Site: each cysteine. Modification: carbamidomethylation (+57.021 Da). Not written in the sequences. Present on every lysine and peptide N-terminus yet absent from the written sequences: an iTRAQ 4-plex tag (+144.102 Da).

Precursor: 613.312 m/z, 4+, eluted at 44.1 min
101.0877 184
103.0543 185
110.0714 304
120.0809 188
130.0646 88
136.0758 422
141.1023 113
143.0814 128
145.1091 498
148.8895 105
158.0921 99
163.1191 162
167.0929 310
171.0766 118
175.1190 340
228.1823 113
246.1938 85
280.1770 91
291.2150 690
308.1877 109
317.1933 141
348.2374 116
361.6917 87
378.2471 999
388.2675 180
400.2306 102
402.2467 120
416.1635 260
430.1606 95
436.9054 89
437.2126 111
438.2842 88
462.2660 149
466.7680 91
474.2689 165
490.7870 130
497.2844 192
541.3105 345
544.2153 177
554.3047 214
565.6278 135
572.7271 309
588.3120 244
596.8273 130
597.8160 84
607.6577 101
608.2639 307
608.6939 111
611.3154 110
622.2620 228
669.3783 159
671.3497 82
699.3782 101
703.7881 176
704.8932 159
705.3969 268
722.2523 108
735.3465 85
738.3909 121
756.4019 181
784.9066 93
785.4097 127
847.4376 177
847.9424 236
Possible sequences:
  ITDNM[Oxidation]FCAGYKPDEGKR, secure
Molecular formula: C97[13C]9H168N27[15N]3O32S2 | Monoisotopic mass: 2449.2095 Da | Bonds covered: 8 of 16 | Order not shown by the fragments: I1-D3, G9-D13, E14-K16
Fragment annotation:
  145.1091 intact tag
  136.0758 imm. Y
  175.1190 y1
  705.3969 y10(2+) 13C
  588.3120 b4
  120.0809 imm. F
  474.2689 b3
  704.8932 y10(2+)
  669.3783 y9(2+)
  317.1933 y4(2+)
  785.4097 y11(2+) 13C
  308.1877 y4-H2O(2+)
  158.0921 y1-NH3
  784.9066 y11(2+)
  735.3465 b5
  671.3497 b5-CH4SO

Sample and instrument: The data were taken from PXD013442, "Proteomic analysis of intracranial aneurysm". Sample from Homo sapiens. The study examines the proteomic basis of intracranial aneurysm formation, rupture and subsequent cerebral vasospasm. Pooled brain vessel tissue and serum from three patient subgroups with intracranial aneurysm and a control group without cerebrovascular disorder were compared by iTRAQ labelling, with each run holding all four groups. Conditions of this sample: material: brain vessel tissue; groups in itraq mix: control and three intracranial aneurysm subgroups (pooled). Digestion enzyme: trypsin. Spectra were recorded on LTQ Orbitrap using HCD fragmentation.